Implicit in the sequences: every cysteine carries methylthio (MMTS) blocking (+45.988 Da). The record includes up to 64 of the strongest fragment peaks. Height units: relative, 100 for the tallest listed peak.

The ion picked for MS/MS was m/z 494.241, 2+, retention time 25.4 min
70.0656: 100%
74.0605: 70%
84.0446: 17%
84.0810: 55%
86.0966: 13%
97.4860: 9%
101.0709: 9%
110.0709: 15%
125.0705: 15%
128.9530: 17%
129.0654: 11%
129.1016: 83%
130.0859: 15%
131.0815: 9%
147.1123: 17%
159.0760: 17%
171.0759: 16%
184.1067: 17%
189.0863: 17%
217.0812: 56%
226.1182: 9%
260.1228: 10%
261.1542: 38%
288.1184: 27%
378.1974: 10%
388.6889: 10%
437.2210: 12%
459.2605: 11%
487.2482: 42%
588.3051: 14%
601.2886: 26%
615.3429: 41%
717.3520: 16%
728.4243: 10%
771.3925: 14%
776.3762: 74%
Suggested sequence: TDAVNPENK
P(correct): 0.99
Alternative assignments: none close
PTMs: none
Theoretical neutral mass: 986.4669 Da
Explained intensity: 62%
Backbone bonds with an ion: 6 of 8
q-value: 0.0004
Source protein: Uncharacterized protein YMR196W (YMR196W, Q04336)
Neutral mass: 986.467 Da
Assignments:
ion	m/z
immonium P	70.07
a1+	74.06
immonium E-H2O	84.04
immonium K-NH3	84.08
y1-H2O+	129.10
y1-NH3+	130.09
y1+	147.11
a2+	189.09
b2+	217.08
a3+	260.12
y2+	261.15
b3+	288.12
y4+	487.25
y5+	601.29
y7+	771.39

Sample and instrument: Species: Saccharomyces cerevisiae. Sample details: material: whole cell lysate, affinity pulldown eluate; medium: YPD; time: mid-exponential phase. The proteins underwent trypsin digestion. Acquisition instrument: Q Exactive.